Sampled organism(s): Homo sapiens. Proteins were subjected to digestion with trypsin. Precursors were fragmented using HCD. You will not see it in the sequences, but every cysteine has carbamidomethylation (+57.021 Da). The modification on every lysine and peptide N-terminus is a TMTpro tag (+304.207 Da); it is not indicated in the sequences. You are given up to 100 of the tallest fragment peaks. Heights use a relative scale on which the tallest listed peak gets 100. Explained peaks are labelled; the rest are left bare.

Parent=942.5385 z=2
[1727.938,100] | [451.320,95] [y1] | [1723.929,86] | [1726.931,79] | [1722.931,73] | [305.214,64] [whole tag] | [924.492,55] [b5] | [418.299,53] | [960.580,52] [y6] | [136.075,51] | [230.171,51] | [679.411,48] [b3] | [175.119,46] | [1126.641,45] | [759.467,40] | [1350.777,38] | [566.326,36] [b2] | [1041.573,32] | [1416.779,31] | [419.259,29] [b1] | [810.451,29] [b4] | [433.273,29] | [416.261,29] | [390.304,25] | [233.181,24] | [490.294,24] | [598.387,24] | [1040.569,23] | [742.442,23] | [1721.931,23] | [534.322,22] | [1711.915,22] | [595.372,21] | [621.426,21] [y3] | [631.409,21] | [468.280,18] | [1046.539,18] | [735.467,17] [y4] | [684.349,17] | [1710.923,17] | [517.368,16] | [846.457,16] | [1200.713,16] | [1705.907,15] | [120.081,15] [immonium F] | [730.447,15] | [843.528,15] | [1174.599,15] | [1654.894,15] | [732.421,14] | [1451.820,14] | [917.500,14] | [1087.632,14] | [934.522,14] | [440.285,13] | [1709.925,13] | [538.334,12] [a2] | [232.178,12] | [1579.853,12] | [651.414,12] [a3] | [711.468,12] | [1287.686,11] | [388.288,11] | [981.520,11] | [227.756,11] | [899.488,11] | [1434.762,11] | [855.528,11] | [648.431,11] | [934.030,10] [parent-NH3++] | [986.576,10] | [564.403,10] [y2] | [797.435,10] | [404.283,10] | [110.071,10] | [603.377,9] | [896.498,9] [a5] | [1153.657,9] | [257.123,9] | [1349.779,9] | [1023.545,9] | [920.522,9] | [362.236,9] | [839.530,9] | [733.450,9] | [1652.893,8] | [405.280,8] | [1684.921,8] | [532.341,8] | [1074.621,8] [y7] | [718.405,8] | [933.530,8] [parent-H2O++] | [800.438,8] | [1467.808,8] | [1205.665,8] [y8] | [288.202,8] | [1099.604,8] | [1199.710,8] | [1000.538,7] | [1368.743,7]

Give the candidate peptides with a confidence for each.
NFLMNPQNGLK [99%]

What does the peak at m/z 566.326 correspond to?
The ion b2 gives the peak at m/z 566.326; it corresponds to the first 2 residues (NF), charge 1+.